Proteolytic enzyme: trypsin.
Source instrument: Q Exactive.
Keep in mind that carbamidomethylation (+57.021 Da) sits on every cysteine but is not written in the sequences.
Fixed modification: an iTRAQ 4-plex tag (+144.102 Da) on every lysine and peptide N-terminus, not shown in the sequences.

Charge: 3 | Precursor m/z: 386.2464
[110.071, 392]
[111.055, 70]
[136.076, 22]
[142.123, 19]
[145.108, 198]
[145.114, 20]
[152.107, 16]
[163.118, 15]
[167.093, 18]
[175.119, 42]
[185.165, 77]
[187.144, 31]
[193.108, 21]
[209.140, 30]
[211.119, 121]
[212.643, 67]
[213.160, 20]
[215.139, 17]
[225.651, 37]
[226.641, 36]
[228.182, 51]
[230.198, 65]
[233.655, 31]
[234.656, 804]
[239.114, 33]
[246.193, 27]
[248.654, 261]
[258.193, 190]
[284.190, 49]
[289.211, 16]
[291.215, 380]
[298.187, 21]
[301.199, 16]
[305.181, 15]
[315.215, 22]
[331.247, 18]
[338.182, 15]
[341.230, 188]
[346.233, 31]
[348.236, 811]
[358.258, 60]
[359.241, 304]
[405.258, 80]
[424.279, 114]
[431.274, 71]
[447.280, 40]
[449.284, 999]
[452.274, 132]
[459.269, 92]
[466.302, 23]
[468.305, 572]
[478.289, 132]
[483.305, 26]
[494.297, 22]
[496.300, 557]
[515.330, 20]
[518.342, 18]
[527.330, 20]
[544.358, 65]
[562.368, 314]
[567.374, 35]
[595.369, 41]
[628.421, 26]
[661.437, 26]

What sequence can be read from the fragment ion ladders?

Neutral mass 1155.717 Da (precursor m/z 386.2464, 3+).

Series: y; read from: C-terminus; start: water plus a proton (19.018):
y1 291.215: +272.197 = K(+144.10)
y2 348.236: +57.021 = G
y3 449.284: +101.048 = T
y4 562.368: +113.084 = L/I
y5 661.437: +99.069 = V
From the end of the y ladder to the whole peptide (MH+): 495.29 = a stretch that the mass alone does not identify

b series, N-terminal end first, starting from the mass of a proton (1.007):
b1 258.193: +257.186 = L/I with the terminal +144.10
b2 359.241: +101.048 = T
b3 496.300: +137.059 = H
b4 595.369: +99.069 = V

The peptide in the match is LTHVLTGK, at 1155.722 Da by calculation. Note that the steps do not separate L from I.

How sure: 99%
Peak annotations:
110.071,imm(H)
145.108,intact tag
185.165,internal VL-CO
187.144,internal LT-CO
211.119,internal TH-CO
213.160,internal VL
215.139,internal LT
230.198,a1
239.114,internal TH
248.654,b3^2
258.193,b1
291.215,y1
298.187,b4^2
331.247,a2
338.182,internal THV
341.230,b2-H2O
348.236,y2
359.241,b2
405.258,b6^2
431.274,y3-H2O
449.284,y3
468.305,a3
478.289,b3-H2O
496.300,b3
544.358,y4-H2O
562.368,y4
567.374,a4
595.369,b4
661.437,y5